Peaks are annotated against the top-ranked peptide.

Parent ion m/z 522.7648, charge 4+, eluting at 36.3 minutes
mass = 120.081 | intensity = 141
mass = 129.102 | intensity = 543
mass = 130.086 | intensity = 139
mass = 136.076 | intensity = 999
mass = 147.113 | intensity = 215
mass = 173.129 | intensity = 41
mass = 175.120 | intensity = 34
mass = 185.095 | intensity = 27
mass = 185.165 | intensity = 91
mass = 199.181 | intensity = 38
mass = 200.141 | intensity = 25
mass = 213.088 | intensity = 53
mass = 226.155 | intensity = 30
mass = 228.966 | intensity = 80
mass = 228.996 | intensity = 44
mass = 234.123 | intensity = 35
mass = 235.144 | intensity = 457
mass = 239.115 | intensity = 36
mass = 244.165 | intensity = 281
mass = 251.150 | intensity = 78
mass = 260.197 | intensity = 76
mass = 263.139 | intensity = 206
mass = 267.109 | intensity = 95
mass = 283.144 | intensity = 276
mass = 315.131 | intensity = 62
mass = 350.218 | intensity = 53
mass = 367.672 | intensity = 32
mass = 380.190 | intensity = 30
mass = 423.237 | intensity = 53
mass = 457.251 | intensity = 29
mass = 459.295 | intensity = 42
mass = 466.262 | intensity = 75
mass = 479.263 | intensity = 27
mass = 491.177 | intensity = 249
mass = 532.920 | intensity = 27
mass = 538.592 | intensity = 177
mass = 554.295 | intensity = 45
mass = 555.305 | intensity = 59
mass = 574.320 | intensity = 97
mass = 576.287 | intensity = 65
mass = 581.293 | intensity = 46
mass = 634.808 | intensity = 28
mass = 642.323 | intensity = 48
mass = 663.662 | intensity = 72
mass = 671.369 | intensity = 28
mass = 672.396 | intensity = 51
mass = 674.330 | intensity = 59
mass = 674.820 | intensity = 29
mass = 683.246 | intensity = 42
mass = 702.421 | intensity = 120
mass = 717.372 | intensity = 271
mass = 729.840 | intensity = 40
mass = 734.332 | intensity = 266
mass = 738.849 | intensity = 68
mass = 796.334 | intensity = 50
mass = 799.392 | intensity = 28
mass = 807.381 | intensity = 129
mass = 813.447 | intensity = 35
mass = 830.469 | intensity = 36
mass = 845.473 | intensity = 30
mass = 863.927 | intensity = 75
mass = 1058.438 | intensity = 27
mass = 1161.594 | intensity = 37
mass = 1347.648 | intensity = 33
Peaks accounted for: 136.076 Y immonium | 129.102 y1-18 | 235.144 a2 | 147.113 y1 | 263.139 b2 | 538.592 y13^3 | 130.086 y1-17 | 807.381 y13^2 | 702.421 y6 | 574.320 y5 | 267.109 int. HE | 251.150 int. IH | 260.197 y2 | 466.262 y8^2 | 863.927 y14^2 | 663.662 y16^3 | 738.849 y12^2 | 576.287 y14^3 | 315.131 int. DQA | 674.330 y11^2 | 350.218 int. VIH | 581.293 y10^2 | 459.295 y4 | 729.840 y12-18^2 | 1161.594 y10 | 830.469 y7 | 239.115 int. HE-28 | 813.447 y7-17 | 1347.648 y11 | 380.190 int. IHE | 457.251 y8-18^2 | 479.263 int. VIHE
ID: VYVIHEWDDTQKDQALK
Probability correct: 99%
Chemical formula: C94H142N24O30
Calculated monoisotopic mass: 2087.0324 Da
Matched intensity: 62%
Cleavages seen: 14 of 16

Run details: Recorded for this sample: organism: Metallosphaera javensis; material: whole cells; treatment: none (host monoculture). Protease for the digest: trypsin. Fragmentation was carried out by HCD, with Orbitrap Exploris 480 as the instrument.